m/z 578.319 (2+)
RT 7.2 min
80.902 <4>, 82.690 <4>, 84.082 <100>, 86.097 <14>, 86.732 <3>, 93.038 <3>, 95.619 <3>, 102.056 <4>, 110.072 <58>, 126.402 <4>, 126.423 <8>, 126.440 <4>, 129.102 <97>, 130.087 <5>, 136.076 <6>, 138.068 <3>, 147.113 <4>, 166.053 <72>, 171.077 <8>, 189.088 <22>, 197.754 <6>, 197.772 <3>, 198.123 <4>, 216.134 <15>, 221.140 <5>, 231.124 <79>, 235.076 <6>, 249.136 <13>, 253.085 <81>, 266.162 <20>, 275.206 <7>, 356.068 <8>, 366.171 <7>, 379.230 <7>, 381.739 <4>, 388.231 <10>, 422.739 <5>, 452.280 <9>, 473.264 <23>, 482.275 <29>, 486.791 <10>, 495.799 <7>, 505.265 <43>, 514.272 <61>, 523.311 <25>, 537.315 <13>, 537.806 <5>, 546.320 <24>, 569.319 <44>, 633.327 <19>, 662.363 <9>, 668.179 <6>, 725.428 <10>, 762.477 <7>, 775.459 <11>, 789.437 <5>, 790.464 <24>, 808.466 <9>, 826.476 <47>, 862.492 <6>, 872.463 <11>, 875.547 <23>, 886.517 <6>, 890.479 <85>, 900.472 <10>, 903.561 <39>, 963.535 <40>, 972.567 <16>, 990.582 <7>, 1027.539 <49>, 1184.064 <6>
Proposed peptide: KHTRPGLLSM(+15.99) (prob. 99%)
PTMs: oxidation on M10
Share of listed intensity explained: 70%
Bond coverage: 7 of 9
Protein match: Peptidyl-prolyl cis-trans isomerase (SMACR_01404, A0A8S8ZUD7)
Species: Sordaria macrospora
Termini: one end was not made by the enzyme
Stretches of unproven order: P5-L7
Labelled peaks: 166.053 y1 | 253.085 y2 | 366.171 y3 | 633.327 y6 | 789.437 y7 | 890.479 y8 | 1027.539 y9 | 514.272 y9^2 | 266.162 b2 | 523.311 b4 | 790.464 b7 | 903.561 b8 | 452.280 b8^2 | 990.582 b9 | 495.799 b9^2 | 102.056 y1-CH4SO | 189.088 y2-CH4SO | 235.076 y2-H2O | 725.428 y7-CH4SO | 826.476 y8-CH4SO | 872.463 y8-H2O | 963.535 y9-CH4SO | 482.275 y9-CH4SO^2 | 505.265 y9-H2O^2 | 249.136 b2-NH3 | 886.517 b8-NH3 | 972.567 b9-H2O | 486.791 b9-H2O^2 | 762.477 a7 | 546.320 parent-CH4SO^2 | 569.319 parent-H2O^2 | 84.082 Imm-K-NH3 | 86.097 Imm-L/I | 110.072 Imm-H

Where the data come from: This sample is of Sordaria macrospora origin. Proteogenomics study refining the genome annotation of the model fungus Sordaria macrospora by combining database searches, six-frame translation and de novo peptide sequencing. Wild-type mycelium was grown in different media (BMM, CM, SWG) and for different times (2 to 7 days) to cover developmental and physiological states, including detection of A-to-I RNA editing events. The sample: strain: R19027 (wild type); genotype: wild type; genome: PRJNA391581; material: mycelium; time: 7 days; medium: BMM liquid medium; method: trypsin digestion, pH 8. Digestion of the proteins employed trypsin.